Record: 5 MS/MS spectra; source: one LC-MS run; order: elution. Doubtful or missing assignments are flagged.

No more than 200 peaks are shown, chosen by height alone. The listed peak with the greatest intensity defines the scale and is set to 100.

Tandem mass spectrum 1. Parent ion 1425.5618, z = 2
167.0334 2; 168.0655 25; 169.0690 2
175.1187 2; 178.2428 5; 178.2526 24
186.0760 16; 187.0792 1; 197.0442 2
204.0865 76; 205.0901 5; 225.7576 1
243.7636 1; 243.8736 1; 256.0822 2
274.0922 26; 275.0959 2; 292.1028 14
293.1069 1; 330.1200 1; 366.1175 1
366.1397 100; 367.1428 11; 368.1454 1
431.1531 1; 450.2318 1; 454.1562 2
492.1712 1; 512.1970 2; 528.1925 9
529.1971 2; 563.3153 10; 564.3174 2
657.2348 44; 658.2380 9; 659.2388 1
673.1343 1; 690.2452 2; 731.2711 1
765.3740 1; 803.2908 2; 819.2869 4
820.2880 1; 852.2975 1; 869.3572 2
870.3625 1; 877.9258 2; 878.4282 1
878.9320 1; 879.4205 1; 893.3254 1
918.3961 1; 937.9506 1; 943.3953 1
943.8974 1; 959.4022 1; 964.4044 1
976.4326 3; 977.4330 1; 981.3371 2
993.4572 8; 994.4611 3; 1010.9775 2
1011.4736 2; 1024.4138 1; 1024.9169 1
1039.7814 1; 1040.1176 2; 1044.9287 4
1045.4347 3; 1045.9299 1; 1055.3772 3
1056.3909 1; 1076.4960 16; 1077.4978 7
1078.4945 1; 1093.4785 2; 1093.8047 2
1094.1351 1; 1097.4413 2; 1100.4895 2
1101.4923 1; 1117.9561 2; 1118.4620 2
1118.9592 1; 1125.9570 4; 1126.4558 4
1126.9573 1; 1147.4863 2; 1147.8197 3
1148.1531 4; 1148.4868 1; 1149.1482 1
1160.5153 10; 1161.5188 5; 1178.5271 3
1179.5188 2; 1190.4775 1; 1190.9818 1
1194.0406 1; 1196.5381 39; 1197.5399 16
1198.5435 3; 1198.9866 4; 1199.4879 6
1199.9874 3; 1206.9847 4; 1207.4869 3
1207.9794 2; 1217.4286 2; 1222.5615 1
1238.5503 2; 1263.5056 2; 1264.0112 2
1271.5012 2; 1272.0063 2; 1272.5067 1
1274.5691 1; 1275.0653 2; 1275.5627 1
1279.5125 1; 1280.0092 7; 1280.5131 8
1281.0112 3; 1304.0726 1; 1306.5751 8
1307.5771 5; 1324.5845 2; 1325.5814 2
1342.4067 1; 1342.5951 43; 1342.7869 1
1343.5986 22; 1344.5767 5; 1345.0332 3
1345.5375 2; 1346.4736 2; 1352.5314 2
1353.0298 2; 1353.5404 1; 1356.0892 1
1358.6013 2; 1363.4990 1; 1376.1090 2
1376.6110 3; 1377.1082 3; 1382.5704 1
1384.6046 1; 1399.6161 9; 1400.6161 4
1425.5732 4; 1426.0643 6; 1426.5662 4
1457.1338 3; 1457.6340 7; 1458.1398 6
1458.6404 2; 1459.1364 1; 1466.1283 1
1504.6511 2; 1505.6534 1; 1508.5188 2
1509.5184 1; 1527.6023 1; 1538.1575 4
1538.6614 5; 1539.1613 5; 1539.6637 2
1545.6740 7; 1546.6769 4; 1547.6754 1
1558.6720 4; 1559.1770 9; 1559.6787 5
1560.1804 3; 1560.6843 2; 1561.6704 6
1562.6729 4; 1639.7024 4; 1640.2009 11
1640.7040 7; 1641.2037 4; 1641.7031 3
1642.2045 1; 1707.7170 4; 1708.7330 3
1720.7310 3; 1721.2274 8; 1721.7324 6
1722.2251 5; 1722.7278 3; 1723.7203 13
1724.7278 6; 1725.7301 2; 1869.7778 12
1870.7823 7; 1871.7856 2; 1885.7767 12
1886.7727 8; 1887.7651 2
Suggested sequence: N(HexNAc3Hex5Fuc1NeuAc1)NSDISSTR
Assignment confidence: 0.90
Mods: an N-glycan of composition HexNAc3Hex5Fuc1NeuAc1 on N1; Theoretical neutral mass: 2849.1079 Da; Intensity explained: 56%
Fragment ions:
  168.0655 HexNAc-2H2O oxonium
  169.0690 HexNAc-2H2O oxonium iso1
  175.1187 y1
  186.0760 HexNAc-H2O oxonium
  187.0792 HexNAc-H2O oxonium iso1
  204.0865 HexNAc oxonium
  205.0901 HexNAc oxonium iso1
  274.0922 NeuAc-H2O oxonium
  275.0959 NeuAc-H2O oxonium iso1
  292.1028 NeuAc oxonium
  293.1069 NeuAc oxonium iso1
  366.1397 HexHexNAc oxonium
  367.1428 HexHexNAc oxonium iso1
  368.1454 HexHexNAc oxonium iso2
  450.2318 y4
  512.1970 HexHexNAcFuc oxonium
  528.1925 Hex2HexNAc oxonium
  529.1971 Hex2HexNAc oxonium iso1
  563.3153 y5
  564.3174 y5 iso1
  657.2348 HexHexNAcNeuAc oxonium
  658.2380 HexHexNAcNeuAc oxonium iso1
  659.2388 HexHexNAcNeuAc oxonium iso2
  765.3740 y7
  879.4205 y8
  943.3953 Y5^2
  943.8974 Y5^2 iso1
  993.4572 Y0
  994.4611 Y0 iso1
  1196.5381 Y1
  1197.5399 Y1 iso1
  1198.5435 Y1 iso2
  1342.5951 Y1+Fuc
  1343.5986 Y1+Fuc iso1
  1399.6161 Y2
  1400.6161 Y2 iso1
  1545.6740 Y2+Fuc
  1546.6769 Y2+Fuc iso1
  1547.6754 Y2+Fuc iso2
  1561.6704 Y3
  1562.6729 Y3 iso1
  1723.7203 Y4
  1724.7278 Y4 iso1
  1725.7301 Y4 iso2
  1885.7767 Y5
  1886.7727 Y5 iso1
  1887.7651 Y5 iso2

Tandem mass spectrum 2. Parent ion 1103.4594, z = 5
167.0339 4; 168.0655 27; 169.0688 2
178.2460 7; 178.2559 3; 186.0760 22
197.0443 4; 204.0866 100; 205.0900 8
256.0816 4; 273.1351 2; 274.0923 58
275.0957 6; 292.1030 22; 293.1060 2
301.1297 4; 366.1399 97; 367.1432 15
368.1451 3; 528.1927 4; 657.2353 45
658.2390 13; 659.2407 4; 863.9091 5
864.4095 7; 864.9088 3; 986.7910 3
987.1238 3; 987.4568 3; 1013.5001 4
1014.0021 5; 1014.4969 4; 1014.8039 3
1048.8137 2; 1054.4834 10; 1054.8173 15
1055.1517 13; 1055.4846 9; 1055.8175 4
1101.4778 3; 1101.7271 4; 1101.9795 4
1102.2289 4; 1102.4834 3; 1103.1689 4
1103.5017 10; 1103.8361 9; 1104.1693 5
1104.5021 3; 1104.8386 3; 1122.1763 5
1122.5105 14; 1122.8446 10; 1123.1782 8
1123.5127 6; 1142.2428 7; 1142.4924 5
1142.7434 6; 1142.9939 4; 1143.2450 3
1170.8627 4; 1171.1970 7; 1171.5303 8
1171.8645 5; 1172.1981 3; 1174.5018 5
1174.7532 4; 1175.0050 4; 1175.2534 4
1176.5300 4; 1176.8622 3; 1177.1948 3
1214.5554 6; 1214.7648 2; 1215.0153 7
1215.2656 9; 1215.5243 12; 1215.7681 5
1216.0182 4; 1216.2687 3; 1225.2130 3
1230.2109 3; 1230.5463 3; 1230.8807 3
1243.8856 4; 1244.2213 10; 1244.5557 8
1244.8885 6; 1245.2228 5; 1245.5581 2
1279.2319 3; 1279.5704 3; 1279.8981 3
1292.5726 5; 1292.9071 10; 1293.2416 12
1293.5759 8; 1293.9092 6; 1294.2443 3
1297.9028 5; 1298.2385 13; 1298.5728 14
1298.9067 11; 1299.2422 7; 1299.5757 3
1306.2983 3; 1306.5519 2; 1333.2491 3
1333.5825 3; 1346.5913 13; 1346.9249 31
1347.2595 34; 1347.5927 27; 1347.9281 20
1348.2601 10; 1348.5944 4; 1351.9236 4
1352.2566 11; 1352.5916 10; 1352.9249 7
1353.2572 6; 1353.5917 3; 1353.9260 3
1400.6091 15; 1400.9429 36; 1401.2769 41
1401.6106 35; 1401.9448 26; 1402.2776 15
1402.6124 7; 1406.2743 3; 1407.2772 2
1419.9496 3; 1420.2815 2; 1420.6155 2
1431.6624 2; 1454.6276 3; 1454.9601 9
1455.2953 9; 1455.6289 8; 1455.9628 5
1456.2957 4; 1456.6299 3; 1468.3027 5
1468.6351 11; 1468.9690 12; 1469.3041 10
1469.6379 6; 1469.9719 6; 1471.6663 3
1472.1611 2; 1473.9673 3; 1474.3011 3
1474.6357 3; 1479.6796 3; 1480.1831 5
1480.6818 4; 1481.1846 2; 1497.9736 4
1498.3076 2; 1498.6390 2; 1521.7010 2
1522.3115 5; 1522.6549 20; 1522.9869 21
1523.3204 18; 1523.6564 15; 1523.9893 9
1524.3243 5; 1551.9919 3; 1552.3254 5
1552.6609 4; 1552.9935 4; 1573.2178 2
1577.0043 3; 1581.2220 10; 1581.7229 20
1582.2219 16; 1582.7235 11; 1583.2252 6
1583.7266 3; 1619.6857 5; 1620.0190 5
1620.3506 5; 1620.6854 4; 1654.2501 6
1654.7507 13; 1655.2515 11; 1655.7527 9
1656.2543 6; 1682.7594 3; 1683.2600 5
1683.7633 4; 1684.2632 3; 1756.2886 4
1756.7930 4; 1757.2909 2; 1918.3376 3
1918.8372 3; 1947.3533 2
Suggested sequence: no confident match

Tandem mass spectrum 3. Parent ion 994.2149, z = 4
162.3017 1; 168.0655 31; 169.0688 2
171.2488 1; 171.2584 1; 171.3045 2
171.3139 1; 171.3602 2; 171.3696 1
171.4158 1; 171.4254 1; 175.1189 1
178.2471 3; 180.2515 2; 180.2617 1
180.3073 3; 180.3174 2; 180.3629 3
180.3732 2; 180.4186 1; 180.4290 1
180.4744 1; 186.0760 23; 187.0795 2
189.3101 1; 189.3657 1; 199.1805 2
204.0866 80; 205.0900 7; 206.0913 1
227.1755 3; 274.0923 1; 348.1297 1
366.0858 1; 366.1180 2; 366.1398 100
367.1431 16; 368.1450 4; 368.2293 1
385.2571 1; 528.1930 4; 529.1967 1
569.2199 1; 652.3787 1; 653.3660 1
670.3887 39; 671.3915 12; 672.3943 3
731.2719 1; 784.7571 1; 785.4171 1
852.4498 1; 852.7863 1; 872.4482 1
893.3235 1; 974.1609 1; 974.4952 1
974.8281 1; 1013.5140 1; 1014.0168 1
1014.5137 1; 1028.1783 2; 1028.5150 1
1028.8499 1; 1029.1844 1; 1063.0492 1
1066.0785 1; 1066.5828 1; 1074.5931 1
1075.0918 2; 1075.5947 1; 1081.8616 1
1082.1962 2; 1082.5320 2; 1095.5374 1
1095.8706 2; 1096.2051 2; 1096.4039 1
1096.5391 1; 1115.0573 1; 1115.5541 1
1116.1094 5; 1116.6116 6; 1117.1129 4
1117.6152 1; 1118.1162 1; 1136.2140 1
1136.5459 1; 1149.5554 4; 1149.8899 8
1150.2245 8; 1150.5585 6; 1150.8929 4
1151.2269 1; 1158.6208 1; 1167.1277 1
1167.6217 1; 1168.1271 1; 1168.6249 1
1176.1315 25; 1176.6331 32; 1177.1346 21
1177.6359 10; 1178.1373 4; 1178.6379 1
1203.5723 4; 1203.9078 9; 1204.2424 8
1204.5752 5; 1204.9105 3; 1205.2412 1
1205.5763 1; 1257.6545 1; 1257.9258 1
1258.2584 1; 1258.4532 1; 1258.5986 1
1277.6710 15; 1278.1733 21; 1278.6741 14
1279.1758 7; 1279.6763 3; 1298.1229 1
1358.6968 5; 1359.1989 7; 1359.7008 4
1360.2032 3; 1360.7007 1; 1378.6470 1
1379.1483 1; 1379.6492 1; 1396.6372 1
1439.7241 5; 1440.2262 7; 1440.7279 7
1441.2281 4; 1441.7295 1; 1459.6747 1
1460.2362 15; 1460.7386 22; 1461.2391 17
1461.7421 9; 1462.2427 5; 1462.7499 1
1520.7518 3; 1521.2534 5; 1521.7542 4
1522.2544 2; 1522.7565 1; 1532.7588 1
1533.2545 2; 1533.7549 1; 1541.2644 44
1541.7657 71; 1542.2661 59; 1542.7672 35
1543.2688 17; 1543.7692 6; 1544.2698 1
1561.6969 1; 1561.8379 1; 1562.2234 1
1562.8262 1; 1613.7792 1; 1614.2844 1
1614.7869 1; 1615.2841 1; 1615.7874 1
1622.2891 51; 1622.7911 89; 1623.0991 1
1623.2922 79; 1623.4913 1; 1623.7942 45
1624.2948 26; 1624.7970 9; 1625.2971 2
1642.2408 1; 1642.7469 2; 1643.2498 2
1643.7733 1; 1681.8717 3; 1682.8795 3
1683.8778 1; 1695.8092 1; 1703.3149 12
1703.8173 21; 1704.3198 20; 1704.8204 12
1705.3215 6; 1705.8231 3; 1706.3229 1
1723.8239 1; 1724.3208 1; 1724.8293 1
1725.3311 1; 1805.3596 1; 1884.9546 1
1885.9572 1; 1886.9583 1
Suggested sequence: no peptide assigned

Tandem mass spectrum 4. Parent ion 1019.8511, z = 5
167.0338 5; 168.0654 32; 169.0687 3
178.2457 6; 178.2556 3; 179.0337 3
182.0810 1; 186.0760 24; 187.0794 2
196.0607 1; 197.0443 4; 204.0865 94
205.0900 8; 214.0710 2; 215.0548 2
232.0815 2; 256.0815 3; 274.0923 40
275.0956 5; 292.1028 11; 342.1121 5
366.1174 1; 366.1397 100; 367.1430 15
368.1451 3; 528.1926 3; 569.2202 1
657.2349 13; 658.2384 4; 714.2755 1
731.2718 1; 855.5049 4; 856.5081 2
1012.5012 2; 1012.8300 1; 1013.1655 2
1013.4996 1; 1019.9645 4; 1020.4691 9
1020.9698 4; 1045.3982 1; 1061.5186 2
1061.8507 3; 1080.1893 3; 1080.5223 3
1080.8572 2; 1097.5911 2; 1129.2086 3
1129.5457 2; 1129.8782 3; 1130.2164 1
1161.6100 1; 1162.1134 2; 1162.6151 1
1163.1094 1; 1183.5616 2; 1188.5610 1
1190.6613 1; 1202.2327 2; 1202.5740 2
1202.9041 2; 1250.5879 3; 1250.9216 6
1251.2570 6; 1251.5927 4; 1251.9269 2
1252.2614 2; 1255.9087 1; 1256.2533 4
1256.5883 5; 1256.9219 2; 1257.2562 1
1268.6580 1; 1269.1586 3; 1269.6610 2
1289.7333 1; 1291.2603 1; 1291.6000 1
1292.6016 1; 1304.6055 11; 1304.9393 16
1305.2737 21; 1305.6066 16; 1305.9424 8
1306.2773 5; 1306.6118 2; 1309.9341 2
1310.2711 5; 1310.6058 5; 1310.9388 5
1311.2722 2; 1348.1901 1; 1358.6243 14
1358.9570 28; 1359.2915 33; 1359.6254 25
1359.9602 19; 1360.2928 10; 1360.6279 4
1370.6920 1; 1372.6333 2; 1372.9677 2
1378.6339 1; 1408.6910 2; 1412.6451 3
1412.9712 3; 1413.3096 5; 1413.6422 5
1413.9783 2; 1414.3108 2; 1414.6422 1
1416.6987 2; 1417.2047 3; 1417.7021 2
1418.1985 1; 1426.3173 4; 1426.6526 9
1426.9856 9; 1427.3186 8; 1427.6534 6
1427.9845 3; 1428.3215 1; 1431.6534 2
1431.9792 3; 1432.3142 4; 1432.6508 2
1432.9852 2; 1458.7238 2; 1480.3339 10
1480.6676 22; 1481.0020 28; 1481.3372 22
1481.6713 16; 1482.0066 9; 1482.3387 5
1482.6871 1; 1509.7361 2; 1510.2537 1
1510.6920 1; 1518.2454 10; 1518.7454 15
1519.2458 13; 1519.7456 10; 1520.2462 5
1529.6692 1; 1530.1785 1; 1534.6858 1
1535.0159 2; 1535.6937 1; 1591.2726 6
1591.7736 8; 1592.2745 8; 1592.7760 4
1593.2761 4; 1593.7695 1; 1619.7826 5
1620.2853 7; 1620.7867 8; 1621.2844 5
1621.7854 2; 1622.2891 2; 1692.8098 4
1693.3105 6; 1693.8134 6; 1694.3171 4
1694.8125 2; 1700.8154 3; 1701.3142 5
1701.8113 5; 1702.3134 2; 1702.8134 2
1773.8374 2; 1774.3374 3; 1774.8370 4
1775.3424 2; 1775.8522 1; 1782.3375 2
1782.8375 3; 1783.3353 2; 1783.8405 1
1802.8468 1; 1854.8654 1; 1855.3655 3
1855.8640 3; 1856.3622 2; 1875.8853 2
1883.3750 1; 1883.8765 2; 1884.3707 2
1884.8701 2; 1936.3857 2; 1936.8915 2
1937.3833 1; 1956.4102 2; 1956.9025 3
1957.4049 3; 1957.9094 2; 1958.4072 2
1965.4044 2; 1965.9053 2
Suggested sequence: TIDRLAGKPTHVN(HexNAc5Hex5Fuc1NeuAc1)VSVVMAEVDGTC(cam)Y
Assignment confidence: 0.90
Mods: an N-glycan of composition HexNAc5Hex5Fuc1NeuAc1 on N13 and carbamidomethylation on C25; Theoretical neutral mass: 5094.2089 Da; Intensity explained: 45%
Fragment ions:
  168.0654 HexNAc-2H2O oxonium
  169.0687 HexNAc-2H2O oxonium iso1
  182.0810 y1
  186.0760 HexNAc-H2O oxonium
  187.0794 HexNAc-H2O oxonium iso1
  204.0865 HexNAc oxonium
  205.0900 HexNAc oxonium iso1
  274.0923 NeuAc-H2O oxonium
  275.0956 NeuAc-H2O oxonium iso1
  292.1028 NeuAc oxonium
  342.1121 y2
  366.1397 HexHexNAc oxonium
  367.1430 HexHexNAc oxonium iso1
  368.1451 HexHexNAc oxonium iso2
  528.1926 Hex2HexNAc oxonium
  657.2349 HexHexNAcNeuAc oxonium
  658.2384 HexHexNAcNeuAc oxonium iso1
  714.2755 y6
  855.5049 b8
  856.5081 b8 iso1
  1012.5012 Y1^3
  1012.8300 Y1^3 iso1
  1013.1655 Y1^3 iso2
  1013.4996 Y1^3 iso3
  1045.3982 y9
  1080.1893 Y2^3
  1080.5223 Y2^3 iso1
  1080.8572 Y2^3 iso2
  1190.6613 b11
  1289.7333 b12
  1416.6987 Y0^2
  1417.2047 Y0^2 iso1
  1417.7021 Y0^2 iso2
  1418.1985 Y0^2 iso3
  1518.2454 Y1^2
  1518.7454 Y1^2 iso1
  1519.2458 Y1^2 iso2
  1519.7456 Y1^2 iso3
  1591.2726 Y1+Fuc^2
  1591.7736 Y1+Fuc^2 iso1
  1592.2745 Y1+Fuc^2 iso2
  1592.7760 Y1+Fuc^2 iso3
  1619.7826 Y2^2
  1620.2853 Y2^2 iso1
  1620.7867 Y2^2 iso2
  1621.2844 Y2^2 iso3
  1692.8098 Y2+Fuc^2
  1693.3105 Y2+Fuc^2 iso1
  1693.8134 Y2+Fuc^2 iso2
  1694.3171 Y2+Fuc^2 iso3
  1700.8154 Y3^2
  1701.3142 Y3^2 iso1
  1701.8113 Y3^2 iso2
  1702.3134 Y3^2 iso3

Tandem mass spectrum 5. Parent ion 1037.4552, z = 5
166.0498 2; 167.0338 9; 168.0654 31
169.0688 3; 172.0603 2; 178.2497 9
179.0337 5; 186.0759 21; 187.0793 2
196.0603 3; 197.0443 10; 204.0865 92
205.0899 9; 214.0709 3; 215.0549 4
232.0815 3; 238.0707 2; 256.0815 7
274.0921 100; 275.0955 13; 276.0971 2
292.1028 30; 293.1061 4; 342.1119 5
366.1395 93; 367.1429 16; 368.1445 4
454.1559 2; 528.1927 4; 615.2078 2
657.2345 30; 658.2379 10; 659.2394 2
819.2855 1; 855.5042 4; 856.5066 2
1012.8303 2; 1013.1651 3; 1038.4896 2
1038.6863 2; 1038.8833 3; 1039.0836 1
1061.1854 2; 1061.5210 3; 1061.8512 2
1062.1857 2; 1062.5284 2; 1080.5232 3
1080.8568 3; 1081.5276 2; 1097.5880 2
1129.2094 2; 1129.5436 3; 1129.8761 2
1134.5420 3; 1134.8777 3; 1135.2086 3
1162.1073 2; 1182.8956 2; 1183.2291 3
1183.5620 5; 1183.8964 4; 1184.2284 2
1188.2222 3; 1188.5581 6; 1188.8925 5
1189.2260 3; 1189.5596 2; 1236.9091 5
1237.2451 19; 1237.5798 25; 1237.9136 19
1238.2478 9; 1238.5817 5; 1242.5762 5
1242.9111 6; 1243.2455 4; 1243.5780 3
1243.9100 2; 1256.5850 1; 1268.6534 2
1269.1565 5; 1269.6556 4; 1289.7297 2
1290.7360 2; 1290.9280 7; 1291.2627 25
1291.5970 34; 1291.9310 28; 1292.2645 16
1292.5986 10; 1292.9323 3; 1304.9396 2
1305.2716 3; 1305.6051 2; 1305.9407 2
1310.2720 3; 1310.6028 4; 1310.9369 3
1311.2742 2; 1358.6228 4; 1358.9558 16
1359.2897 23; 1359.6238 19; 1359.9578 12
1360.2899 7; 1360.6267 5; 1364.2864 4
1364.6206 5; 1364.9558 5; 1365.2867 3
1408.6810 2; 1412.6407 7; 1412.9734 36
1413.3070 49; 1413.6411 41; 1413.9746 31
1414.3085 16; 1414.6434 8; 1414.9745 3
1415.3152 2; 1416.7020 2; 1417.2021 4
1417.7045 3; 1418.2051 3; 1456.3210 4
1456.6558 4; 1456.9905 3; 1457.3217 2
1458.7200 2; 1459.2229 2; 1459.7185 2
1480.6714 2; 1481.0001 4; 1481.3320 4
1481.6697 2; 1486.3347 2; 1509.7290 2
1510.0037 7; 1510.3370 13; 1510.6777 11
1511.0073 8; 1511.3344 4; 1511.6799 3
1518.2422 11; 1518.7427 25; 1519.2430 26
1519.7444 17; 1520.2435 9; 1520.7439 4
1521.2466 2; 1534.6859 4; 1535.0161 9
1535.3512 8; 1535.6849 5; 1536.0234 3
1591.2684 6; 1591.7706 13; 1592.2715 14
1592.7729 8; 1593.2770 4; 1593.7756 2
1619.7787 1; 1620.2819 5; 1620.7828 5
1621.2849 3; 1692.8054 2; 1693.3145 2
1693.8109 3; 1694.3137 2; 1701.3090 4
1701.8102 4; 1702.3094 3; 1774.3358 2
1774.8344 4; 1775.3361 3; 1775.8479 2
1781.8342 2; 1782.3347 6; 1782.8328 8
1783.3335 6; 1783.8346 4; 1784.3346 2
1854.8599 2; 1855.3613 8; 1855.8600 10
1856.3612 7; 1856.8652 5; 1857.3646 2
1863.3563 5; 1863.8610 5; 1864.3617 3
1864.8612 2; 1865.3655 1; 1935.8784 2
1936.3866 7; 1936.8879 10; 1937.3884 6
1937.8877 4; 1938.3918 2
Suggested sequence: not identified

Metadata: The material is from Homo sapiens. Protease used: trypsin. The spectra come from Orbitrap Fusion Lumos, and fragmentation was by HCD.